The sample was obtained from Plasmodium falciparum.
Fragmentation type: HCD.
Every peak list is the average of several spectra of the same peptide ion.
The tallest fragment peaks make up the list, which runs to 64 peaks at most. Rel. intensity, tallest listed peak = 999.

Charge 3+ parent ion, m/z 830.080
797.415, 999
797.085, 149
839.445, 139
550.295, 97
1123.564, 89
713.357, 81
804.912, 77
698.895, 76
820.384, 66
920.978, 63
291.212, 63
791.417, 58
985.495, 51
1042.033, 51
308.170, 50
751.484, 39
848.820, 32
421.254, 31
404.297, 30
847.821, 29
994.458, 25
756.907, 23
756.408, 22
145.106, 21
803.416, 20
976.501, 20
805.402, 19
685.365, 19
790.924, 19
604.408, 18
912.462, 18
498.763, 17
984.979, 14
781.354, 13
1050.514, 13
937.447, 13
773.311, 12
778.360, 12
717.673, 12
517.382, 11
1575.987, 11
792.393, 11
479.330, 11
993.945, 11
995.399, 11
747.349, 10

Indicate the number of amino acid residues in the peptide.
16 amino acid residues.

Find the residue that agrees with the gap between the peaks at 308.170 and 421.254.
The observed gap, 113.084, agrees with the residue mass of leucine or isoleucine (L/I), 113.084.

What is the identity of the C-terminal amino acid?
K (lysine).

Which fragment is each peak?
- y1 +K(+144.10), 291.212
- y2 +L, 404.297
- y3 +L, 517.382
- y4 +S, 604.408
- y5 +F, 751.484
- y9²⁺, 698.895
- y10²⁺ +D, 756.408
- b1 +(+144.10)-Y, 308.170
- b2 +I, 421.254
- b3 +E, 550.295
- b4 +Y, 713.357
- b9²⁺, 747.349
- y11-H3PO4²⁺, 790.924
- y12-H3PO4²⁺, 839.445
- y13-H3PO4²⁺, 920.978
- y14-H3PO4²⁺, 985.495
- y15-H3PO4²⁺, 1042.033
- b5-H2O, 792.393
- b7-H3PO4, 994.458
- b11-H3PO4²⁺, 820.384
- b15-H3PO4²⁺, 1050.514
- a4, 685.365
- p-H3PO4³⁺, 797.415
- cleaved tag, 145.106
- y10²⁺ 13C, 756.907

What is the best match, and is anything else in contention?
(+144.10)-YIEYPS(+79.97)DK(+144.10)EEDFSLLK(+144.10) (0.99)